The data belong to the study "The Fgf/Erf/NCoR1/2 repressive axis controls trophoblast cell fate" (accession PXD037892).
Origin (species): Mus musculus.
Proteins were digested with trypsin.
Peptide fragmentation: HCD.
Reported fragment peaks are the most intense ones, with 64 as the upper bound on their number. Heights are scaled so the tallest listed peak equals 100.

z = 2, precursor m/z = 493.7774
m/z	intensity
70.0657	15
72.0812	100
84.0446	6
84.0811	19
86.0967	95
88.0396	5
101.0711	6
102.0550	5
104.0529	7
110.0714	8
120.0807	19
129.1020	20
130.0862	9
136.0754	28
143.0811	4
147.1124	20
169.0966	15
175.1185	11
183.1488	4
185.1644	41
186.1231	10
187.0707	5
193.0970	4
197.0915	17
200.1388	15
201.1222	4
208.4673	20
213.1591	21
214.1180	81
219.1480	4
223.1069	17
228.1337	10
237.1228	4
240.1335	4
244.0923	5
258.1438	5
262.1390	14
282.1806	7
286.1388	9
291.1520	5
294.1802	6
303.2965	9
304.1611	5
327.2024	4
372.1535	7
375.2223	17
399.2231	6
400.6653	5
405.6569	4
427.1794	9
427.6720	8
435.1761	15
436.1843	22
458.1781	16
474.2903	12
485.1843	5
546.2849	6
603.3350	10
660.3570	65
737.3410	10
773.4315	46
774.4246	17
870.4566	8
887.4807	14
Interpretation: VNIGEVLDK
Reliability: 99%
Modified residues: none; Theoretical neutral mass: 985.5444 Da; Error: -4.2 ppm
Fragment assignments:
147.1124	y1
262.1390	y2
375.2223	y3
474.2903	y4
603.3350	y5
660.3570	y6
773.4315	y7
887.4807	y8
214.1180	b2
327.2024	b3
129.1020	y1-H2O
130.0862	y1-NH3
870.4566	y8-NH3
197.0915	b2-NH3
186.1231	a2
185.1644	internal VL-CO
187.0707	internal GE
200.1388	internal NI-CO
213.1591	internal VL
228.1337	internal NI
286.1388	internal GEV
399.2231	internal IGEV
72.0812	V immonium
84.0446	E-H2O immonium
84.0811	K-NH3 immonium
86.0967	L/I immonium
88.0396	D immonium
102.0550	E immonium